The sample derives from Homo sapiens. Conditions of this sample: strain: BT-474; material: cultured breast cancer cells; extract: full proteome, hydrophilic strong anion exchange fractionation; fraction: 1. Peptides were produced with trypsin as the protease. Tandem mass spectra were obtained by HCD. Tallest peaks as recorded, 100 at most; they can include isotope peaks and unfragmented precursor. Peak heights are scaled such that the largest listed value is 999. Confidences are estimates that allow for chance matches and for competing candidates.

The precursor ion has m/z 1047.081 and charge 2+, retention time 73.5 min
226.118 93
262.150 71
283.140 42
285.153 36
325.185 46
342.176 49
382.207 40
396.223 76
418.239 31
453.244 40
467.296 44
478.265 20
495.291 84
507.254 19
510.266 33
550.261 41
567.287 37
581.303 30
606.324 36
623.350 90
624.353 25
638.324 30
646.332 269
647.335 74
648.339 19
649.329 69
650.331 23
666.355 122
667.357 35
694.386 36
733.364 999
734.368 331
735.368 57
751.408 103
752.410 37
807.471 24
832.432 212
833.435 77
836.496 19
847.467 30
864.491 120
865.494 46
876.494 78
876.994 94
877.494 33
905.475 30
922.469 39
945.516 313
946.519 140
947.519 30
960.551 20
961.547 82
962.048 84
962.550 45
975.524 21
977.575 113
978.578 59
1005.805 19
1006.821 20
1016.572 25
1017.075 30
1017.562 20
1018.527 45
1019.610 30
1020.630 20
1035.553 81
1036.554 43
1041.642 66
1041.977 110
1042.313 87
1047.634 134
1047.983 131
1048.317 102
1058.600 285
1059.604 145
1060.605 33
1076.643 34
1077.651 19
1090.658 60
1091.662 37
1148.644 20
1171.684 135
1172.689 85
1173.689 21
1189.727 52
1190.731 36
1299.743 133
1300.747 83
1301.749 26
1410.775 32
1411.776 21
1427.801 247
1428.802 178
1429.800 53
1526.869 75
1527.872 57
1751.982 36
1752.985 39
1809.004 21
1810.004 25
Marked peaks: 262.150 = y2; 418.239 = y4; 646.332 = y6; 733.364 = y7; 832.432 = y8; 945.516 = y9; 1058.600 = y10; 1171.684 = y11; 1299.743 = y12; 1427.801 = y13; 1526.869 = y14; 1751.982 = y16; 876.494 = y16++; 1809.004 = y17; 961.547 = y18++; 285.153 = b2; 342.176 = b3; 567.287 = b5; 666.355 = b6; 922.469 = b8; 1035.553 = b9; 1148.644 = b10; 1410.775 = y13-NH3; 550.261 = b5-NH3; 649.329 = b6-NH3; 1018.527 = b9-NH3; 226.118 = int PQ; 283.140 = int GPQ; 325.185 = int PQV; 382.207 = int GPQV; 396.223 = int LGPQ; 453.244 = int PQVQ; 581.303 = int PQVQQ; 694.386 = int PQVQQI; 647.335 = y6 13C; 648.339 = y6 13C2; 650.331 = b6-NH3 13C; 667.357 = b6 13C; 734.368 = y7 13C; 735.368 = y7 13C2; 833.435 = y8 13C; 876.994 = y16++ 13C; 877.494 = y16++ 13C2; 946.519 = y9 13C; 947.519 = y9 13C2; 962.048 = y18++ 13C; 962.550 = y18++ 13C2; 1036.554 = b9 13C; 1059.604 = y10 13C; 1060.605 = y10 13C2; 1172.689 = y11 13C; 1173.689 = y11 13C2; 1300.747 = y12 13C; 1301.749 = y12 13C2; 1411.776 = y13-NH3 13C; 1428.802 = y13 13C; 1429.800 = y13 13C2; 1527.872 = y14 13C; 1752.985 = y16 13C; 1810.004 = y17 13C
Candidate: [Carbamyl]-QLGPQVQQIILVSPMGVSR (0.99)
Mods: carbamylation on the N-terminus
Formula: C91H157N27O27S
Calculated mass: 2092.1463 Da
Protein's organism: Homo sapiens
Stretches of unproven order: P4-Q5, P14-M15, G16-V17, S18-R19